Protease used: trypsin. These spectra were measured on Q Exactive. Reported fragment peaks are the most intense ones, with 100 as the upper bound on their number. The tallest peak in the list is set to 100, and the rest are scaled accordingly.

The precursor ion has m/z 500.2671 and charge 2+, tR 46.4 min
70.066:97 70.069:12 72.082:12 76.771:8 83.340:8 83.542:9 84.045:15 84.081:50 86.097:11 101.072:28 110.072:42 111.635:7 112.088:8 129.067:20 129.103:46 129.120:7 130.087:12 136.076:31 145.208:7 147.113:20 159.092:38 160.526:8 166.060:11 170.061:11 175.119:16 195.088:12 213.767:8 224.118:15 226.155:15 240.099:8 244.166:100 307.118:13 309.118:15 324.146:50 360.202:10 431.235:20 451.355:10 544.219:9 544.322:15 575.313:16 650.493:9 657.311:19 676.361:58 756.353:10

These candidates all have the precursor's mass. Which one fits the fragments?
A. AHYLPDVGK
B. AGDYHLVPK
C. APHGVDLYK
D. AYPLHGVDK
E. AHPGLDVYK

B
Matching the b and y ions to the spectrum gives 1 for A, 5 for B, 1 for C, 1 for D and 1 for E.

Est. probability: 0.99
Ions assigned:
244.166 y2
70.066 imm. P
84.081 imm. K-NH3
129.103 y1-H2O
110.072 imm. H
136.076 imm. Y
101.072 a2
147.113 y1
129.067 b2
657.311 b6
226.155 y2-H2O
72.082 imm. V
130.087 y1-NH3
86.097 imm. L/I
544.219 b5